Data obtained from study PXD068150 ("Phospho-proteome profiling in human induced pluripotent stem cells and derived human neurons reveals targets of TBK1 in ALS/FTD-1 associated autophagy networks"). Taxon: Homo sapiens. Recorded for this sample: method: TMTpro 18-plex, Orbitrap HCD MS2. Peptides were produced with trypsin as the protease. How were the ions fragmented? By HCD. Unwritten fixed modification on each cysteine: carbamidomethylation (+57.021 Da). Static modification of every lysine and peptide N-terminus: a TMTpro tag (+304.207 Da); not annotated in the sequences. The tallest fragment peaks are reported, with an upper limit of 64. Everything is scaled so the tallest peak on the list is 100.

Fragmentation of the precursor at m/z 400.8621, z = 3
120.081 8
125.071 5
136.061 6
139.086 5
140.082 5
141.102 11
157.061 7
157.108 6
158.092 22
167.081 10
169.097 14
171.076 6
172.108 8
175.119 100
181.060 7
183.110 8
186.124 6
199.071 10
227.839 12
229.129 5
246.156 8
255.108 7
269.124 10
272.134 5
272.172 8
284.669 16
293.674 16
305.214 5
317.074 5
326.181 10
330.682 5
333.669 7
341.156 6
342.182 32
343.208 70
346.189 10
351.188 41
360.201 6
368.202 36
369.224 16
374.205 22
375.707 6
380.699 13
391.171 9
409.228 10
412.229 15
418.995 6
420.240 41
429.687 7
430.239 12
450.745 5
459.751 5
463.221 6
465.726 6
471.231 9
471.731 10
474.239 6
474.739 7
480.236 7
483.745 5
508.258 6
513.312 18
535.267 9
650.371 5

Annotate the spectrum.
141.102 (internal PA-CO), 157.108 (y1-H2O), 158.092 (y1-NH3), 169.097 (internal PA), 172.108 (y3^2+), 175.119 (y1), 229.129 (y2-NH3), 246.156 (y2), 272.134 (internal DR), 284.669 (y5-H3PO4^2+), 305.214 (whole tag), 326.181 (y3-NH3), 342.182 (y6-H3PO4^2+), 343.208 (y3), 346.189 (b3^2+), 368.202 (p-H3PO4^3+), 380.699 (b4-H3PO4^2+), 391.171 (y6^2+), 412.229 (y4-H3PO4), 420.240 (b1), 429.687 (b4^2+), 535.267 (b2)

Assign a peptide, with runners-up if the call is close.
DDRS(+79.97)PAR
How sure: very strong, 99%

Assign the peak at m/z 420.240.
You are looking at b1 at m/z 420.240, which corresponds to the first residue (D), charge 1+.

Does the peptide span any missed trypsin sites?
Yes, 1; the enzyme did not cut after R3.